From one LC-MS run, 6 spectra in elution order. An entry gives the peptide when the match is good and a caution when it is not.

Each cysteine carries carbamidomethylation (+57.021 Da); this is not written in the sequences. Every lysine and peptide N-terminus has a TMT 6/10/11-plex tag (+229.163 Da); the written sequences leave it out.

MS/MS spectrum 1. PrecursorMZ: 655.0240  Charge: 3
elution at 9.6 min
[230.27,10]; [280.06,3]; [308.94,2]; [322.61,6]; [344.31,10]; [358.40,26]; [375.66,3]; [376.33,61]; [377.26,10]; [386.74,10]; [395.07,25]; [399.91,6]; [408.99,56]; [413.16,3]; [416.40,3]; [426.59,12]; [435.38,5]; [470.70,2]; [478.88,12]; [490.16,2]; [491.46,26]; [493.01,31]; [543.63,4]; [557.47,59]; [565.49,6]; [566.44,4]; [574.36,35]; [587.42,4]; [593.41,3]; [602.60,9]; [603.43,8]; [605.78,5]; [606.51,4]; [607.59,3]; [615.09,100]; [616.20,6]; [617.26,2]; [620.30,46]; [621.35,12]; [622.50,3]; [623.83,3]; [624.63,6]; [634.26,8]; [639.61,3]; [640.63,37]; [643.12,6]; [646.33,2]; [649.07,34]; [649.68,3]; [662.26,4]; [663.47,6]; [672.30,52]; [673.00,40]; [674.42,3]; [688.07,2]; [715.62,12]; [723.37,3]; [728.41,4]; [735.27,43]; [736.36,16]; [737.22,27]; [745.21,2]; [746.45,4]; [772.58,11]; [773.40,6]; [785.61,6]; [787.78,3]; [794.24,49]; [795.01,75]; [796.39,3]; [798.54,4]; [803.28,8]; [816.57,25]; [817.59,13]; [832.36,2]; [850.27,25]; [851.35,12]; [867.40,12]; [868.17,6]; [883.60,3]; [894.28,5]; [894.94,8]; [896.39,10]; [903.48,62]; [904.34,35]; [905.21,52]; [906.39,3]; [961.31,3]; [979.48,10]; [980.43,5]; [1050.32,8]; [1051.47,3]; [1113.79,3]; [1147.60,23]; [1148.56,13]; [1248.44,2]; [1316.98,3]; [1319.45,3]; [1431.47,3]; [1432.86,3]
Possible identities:
1. KGATPAEDDEDK (prob. 99%)
PTMs: only the fixed ones
Elemental formula: C75[13C]12H142N17[15N]3O30
Cleavages seen: 10 of 11
Peak annotations: 358.40 (b3(2+) or y1-18); 376.33 (y1); 377.26 (y1+i); 408.99 (b4(2+)); 490.16 (y6(2+)); 491.46 (y2); 493.01 (b6(2+)); 557.47 (b7(2+)); 574.36 (y8(2+)); 587.42 (b1); 615.09 (b8(2+)); 620.30 (y3); 621.35 (y3+i); 649.07 (prec-18(3+)); 672.30 (b9(2+)); 715.62 (b3); 735.27 (y4); 736.36 (y4+i); 737.22 (b10(2+)); 794.24 (b11(2+)); 798.54 (b4-18); 816.57 (b4); 817.59 (b4+i); 832.36 (y5-18); 850.27 (y5); 851.35 (y5+i); 979.48 (y6); 980.43 (y6+i); 1050.32 (y7); 1051.47 (y7+i); 1113.79 (b7); 1147.60 (y8); 1148.56 (y8+i)

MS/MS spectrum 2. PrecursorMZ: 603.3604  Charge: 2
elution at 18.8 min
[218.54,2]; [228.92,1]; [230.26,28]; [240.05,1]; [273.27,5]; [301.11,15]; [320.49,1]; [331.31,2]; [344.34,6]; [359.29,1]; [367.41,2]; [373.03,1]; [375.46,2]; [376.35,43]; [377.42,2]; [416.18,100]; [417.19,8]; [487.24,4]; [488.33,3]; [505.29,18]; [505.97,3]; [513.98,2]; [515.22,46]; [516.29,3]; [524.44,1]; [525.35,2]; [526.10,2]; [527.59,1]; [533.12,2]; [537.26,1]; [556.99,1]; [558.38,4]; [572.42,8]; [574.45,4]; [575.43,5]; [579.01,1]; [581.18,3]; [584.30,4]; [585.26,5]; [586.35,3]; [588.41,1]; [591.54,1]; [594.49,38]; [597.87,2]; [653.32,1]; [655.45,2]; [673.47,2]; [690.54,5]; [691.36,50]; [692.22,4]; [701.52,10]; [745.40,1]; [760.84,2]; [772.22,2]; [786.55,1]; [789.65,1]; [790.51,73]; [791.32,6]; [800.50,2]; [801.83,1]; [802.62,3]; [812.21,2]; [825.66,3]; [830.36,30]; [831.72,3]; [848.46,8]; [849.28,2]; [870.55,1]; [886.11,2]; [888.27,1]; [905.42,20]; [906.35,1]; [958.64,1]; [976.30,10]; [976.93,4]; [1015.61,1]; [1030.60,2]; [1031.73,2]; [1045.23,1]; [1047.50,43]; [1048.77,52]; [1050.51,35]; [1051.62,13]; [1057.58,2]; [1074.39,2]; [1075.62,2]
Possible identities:
1. ADVSVEK (prob. 95%)
PTMs: only the fixed ones
Elemental formula: C47[13C]8H94N10[15N]2O17
Cleavages seen: 5 of 6
Peak annotations: 273.27 (a1); 301.11 (b1); 376.35 (y1); 377.42 (y1+i); 416.18 (b2); 417.19 (b2+i); 505.29 (y2); 515.22 (b3); 516.29 (b3+i); 584.30 (b4-18); 594.49 (prec-18(2+)); 691.36 (y4); 692.22 (y4+i); 701.52 (b5); 790.51 (y5); 791.32 (y5+i); 830.36 (b6); 905.42 (y6); 906.35 (y6+i)

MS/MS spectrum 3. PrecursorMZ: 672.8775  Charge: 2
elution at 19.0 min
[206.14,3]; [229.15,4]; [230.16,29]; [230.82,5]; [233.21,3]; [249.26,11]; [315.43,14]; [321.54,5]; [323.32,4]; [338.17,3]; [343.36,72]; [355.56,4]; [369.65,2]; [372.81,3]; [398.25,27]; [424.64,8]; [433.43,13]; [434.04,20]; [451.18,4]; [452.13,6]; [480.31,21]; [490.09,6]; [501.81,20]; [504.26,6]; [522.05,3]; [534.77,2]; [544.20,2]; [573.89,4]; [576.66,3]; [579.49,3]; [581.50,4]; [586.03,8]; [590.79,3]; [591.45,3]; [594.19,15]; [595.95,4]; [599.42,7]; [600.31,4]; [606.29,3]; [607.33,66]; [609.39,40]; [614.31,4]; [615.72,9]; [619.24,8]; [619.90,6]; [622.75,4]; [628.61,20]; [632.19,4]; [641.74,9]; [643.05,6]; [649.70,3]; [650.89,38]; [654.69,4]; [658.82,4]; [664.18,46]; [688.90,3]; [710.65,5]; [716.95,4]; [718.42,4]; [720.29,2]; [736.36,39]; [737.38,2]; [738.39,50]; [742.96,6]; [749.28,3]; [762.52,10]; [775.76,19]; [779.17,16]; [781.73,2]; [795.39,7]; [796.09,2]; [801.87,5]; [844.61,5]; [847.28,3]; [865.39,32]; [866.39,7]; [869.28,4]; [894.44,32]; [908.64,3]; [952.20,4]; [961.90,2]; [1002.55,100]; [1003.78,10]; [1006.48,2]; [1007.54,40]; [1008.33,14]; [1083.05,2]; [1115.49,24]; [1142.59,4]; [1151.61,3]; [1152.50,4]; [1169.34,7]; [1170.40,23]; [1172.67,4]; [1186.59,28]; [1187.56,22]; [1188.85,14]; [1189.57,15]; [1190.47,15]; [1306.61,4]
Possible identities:
1. LHEEGVIYR (prob. 99%)
PTMs: only the fixed ones
Elemental formula: C58[13C]4H98N15[15N]O17
Cleavages seen: 8 of 8
Peak annotations: 338.17 (y2); 343.36 (b1); 398.25 (b5(2+)); 433.43 (y7(2+)); 451.18 (y3); 480.31 (b2); 501.81 (y8(2+)); 586.03 (b8(2+)); 607.33 (y5); 609.39 (b3); 664.18 (prec-18(2+)); 718.42 (y6-18); 720.29 (b4-18); 736.36 (y6); 737.38 (y6+i); 738.39 (b4); 795.39 (b5); 865.39 (y7); 866.39 (y7+i); 894.44 (b6); 1002.55 (y8); 1007.54 (b7); 1142.59 (a8)

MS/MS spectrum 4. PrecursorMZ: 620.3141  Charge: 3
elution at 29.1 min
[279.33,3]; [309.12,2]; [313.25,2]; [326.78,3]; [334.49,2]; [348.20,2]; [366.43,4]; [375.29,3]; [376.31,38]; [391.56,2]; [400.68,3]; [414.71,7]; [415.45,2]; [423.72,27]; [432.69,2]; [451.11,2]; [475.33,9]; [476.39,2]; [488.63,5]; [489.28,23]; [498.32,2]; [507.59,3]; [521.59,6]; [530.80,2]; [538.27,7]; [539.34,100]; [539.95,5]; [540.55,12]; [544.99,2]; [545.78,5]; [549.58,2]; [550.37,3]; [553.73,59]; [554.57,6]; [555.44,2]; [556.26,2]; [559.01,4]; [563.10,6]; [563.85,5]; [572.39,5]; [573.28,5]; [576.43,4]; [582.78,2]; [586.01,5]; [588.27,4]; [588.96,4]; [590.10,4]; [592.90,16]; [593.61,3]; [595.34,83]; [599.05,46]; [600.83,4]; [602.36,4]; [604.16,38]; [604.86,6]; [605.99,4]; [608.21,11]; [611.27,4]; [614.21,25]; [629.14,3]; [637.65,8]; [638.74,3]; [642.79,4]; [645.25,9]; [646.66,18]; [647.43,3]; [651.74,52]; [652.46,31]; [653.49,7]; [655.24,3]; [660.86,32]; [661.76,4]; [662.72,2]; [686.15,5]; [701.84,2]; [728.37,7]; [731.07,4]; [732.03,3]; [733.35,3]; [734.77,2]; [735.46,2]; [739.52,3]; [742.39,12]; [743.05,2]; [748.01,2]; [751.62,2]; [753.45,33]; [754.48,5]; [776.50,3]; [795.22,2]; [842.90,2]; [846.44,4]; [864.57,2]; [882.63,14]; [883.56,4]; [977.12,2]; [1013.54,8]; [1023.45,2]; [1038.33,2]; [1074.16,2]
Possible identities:
1. M(ox)MHSNMETLYK (prob. 70%)
2. MM(ox)HSNMETLYK (prob. 30%)
The site of the modification is ambiguous.
Peak annotations (best match): 376.31 (y1); 423.72 (b5(2+)); 489.28 (b6(2+)); 539.34 (y2); 553.73 (b7(2+)); 595.34 (b8-18(2+)); 604.16 (b8(2+)); 608.21 (y8(2+)); 614.21 (prec-18(3+)); 645.25 (b3); 652.46 (y3); 653.49 (y3+i); 660.86 (b9(2+)); 753.45 (y4); 754.48 (y4+i); 846.44 (b5); 882.63 (y5); 883.56 (y5+i); 1013.54 (y6)

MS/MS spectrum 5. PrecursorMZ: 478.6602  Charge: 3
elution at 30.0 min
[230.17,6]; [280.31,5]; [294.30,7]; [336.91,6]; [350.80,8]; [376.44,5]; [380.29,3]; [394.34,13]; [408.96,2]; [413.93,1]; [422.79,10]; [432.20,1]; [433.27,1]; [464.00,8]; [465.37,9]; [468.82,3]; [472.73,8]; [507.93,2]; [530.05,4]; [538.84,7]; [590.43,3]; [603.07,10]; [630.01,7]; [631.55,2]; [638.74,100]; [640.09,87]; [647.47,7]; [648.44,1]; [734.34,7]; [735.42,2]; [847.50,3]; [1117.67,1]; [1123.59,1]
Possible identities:
1. KLSGLTK (prob. 99%)
PTMs: only the fixed ones
Elemental formula: C57[13C]12H123N12[15N]3O16
Cleavages seen: 5 of 6
Peak annotations: 294.30 (b1(2+)); 350.80 (b2(2+)); 376.44 (y1); 394.34 (b3(2+)); 422.79 (b4(2+)); 472.73 (prec-18(3+)); 530.05 (b6(2+)); 590.43 (y3); 647.47 (y4); 648.44 (y4+i); 734.34 (y5); 735.42 (y5+i); 847.50 (y6)

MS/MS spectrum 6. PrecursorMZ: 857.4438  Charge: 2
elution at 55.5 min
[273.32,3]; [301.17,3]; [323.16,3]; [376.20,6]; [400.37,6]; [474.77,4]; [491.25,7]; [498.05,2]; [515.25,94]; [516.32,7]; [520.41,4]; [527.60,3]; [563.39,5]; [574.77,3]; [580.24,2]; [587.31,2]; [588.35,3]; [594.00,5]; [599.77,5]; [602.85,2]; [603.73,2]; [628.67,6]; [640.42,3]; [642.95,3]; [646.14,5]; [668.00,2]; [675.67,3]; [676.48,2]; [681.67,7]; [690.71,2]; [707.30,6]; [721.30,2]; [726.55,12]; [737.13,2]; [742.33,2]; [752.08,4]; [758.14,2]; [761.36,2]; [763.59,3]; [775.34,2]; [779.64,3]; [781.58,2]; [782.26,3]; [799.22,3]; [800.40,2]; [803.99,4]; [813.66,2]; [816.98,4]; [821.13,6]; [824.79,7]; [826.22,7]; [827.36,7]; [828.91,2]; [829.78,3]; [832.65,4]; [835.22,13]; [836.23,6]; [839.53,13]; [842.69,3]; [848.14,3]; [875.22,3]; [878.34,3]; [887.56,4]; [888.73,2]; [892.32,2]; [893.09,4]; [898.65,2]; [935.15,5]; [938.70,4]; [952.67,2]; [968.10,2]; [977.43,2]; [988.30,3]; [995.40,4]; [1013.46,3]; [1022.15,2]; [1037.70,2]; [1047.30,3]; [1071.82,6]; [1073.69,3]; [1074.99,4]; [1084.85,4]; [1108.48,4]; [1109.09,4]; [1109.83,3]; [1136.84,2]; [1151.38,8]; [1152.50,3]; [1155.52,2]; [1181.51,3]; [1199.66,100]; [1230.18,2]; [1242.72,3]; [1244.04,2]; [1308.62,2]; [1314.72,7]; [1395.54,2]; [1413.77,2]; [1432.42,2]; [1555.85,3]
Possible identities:
1. AVYYTWADPVGSR (prob. 99%)
PTMs: only the fixed ones
Elemental formula: C77[13C]4H117N18[15N]O22
Cleavages seen: 6 of 12
Peak annotations: 273.32 (a1); 515.25 (y5); 516.32 (y5+i); 563.39 (b3); 726.55 (b4); 887.56 (y8); 888.73 (y8+i); 1013.46 (b6); 1151.38 (y10); 1152.50 (y10+i); 1199.66 (b8); 1314.72 (y11)

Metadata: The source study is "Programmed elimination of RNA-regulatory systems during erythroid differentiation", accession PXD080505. Organisms in this study: Homo sapiens and Mus musculus. The study asks how the CTLH (GID) ubiquitin ligase complex, directed by YPEL5, eliminates RNA-regulatory proteins during late erythropoiesis. These runs are the 12 basic reversed-phase fractions of one TMT-multiplexed proteomics experiment on sorted blood reticulocytes, apparently comparing mice deficient in UBE2H or MAEA (CTLH pathway components) with controls. Sample details: material: sorted blood reticulocytes; method: TMT multiplexed, SPS-MS3 with FAIMS; fraction: BPRP fraction 11. Proteins were cut into peptides with trypsin. MS/MS fragmentation: CID. Fragment tolerance: 0.5 m/z.